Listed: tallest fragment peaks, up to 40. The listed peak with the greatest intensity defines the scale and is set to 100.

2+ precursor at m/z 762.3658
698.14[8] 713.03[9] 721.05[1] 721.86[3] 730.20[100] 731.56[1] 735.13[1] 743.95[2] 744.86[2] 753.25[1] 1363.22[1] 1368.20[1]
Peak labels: none
Putative peptide: [TMTpro]-NNAGQYSYM[Oxidation]R
Confidence in the match: 60%

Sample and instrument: The sample derives from Bacillus phage SPO1. The study asks which proteins in Bacillus phage SPO1-infected cell lysate bind the bacterial immune signal 3′3′-cGAMP, as part of discovering the anti-CBASS protein Acb4. Lysates were incubated with buffer, 3′3′-cGAMP or 3′3′-cGG, heated across a temperature gradient, and the soluble proteins were compared by TMT-multiplexed proteome integral solubility alteration (PISA) proteomics. Infected lysate plus ligand (200 µM) heated 48–58 °C; soluble fraction reduced, alkylated, precipitated, trypsin/LysC digested, TMTpro 16-plex labelled, pooled, high-pH fractionated (6); Orbitrap Eclipse with FAIMS, 180-min nanoLC, SPS-MS3 quantification. Experimental condition: material: phage-infected cell lysate; extract: soluble protein after heat treatment (PISA); multiplexed conditions: buffer control, 3′3′-cGAMP 200 µM, 3′3′-cGG 200 µM; heat gradient 48–58 °C. Protein digestion was performed with trypsin. Tandem mass spectra were obtained on Orbitrap Eclipse by means of CID fragmentation. Low-resolution MS/MS; allow 0.5 m/z on fragment masses.